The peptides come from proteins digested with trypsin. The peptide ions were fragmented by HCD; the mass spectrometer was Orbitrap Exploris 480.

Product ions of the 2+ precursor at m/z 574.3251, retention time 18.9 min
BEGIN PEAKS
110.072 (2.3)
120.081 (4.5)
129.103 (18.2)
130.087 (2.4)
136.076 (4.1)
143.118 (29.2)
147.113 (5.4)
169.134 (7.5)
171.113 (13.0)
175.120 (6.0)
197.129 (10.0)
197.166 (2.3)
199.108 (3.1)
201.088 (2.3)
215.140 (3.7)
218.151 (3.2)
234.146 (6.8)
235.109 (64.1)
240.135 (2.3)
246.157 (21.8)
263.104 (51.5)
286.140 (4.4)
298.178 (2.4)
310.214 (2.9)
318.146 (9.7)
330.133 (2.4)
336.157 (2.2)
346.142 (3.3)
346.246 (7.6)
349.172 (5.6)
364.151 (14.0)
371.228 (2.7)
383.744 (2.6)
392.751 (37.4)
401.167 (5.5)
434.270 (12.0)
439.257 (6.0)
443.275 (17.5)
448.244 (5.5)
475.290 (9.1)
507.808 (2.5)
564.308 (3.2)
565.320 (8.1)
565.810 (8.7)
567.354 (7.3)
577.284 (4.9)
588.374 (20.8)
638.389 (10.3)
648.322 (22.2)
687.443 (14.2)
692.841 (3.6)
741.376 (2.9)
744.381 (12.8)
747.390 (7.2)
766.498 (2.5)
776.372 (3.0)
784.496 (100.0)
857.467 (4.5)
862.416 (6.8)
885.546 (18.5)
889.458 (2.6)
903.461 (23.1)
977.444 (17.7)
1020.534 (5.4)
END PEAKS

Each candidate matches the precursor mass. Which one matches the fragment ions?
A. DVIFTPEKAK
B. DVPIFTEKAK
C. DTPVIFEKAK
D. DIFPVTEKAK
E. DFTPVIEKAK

(E)
Matched b and y ions per candidate: 4 for A, 4 for B, 4 for C, 4 for D and 12 for E.

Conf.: 0.99
Assigned peaks: 784.496 y7, 235.109 a2, 263.104 b2, 392.751 y7²⁺, 588.374 y5, 885.546 y8, 129.103 y1-H2O, 443.275 y8²⁺, 687.443 y6, 364.151 b3, 434.270 y8-H2O²⁺, 638.389 int PVIEKA, 197.129 int PV, 475.290 y4, 565.810 precursor-NH3²⁺, 565.320 precursor-H2O²⁺, 346.246 y3, 169.134 int PV-CO, 567.354 int PVIEK, 439.257 int PVIE, 147.113 y1, 120.081 immonium F, 346.142 b3-H2O, 218.151 y2, 199.108 int TP, 310.214 int PVI, 371.228 int IEK, 383.744 y7-H2O²⁺, 507.808 y9-H2O²⁺, 130.087 y1-NH3, 298.178 int TPV, 336.157 a3
Apparently also in the isolation window: GLDDVAEVDSK (2+, m/z 574.28): 171.113 b2, 234.146 y2, 286.140 b3, 349.172 y3, 401.167 b4, 448.244 y4, 577.284 y5, 648.322 y6, 747.390 y7, 862.416 y8, 977.444 y9